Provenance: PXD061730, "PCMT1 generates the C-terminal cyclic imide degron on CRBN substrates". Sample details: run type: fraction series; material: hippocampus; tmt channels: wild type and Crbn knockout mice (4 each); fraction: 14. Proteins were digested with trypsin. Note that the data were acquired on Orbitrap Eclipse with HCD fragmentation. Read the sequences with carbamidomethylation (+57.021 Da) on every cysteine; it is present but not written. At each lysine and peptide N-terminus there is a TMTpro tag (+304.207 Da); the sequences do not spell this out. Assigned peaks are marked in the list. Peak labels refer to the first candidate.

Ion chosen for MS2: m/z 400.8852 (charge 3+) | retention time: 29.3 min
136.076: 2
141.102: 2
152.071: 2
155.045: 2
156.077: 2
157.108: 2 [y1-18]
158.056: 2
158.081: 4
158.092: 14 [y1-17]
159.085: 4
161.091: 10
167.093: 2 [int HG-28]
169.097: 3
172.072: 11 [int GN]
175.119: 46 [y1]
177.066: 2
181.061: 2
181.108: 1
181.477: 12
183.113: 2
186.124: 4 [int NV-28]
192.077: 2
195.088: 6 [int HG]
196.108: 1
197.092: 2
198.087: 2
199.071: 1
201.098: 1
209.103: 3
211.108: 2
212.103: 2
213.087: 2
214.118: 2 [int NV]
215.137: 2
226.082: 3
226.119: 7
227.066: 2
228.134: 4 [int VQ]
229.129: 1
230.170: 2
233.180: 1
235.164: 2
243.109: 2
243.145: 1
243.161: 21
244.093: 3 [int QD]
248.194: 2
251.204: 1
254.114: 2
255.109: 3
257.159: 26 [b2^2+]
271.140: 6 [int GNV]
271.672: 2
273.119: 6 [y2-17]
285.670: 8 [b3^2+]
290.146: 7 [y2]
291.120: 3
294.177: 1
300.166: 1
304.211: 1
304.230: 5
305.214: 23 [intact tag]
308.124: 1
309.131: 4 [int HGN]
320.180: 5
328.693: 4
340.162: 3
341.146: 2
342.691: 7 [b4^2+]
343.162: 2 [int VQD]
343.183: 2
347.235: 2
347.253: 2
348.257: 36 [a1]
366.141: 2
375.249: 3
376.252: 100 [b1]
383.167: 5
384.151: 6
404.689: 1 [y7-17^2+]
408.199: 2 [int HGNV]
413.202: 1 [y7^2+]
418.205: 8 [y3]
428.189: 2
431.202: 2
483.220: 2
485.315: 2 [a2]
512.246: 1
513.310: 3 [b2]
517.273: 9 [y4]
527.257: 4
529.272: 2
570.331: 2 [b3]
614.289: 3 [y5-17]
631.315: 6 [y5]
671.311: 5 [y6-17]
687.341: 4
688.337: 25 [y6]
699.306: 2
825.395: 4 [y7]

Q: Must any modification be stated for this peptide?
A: No reportable modification.

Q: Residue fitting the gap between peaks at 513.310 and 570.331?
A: Difference 57.021, in line with glycine (G) (residue mass 57.021).

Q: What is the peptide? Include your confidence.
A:
* AHGNVQDR (99%)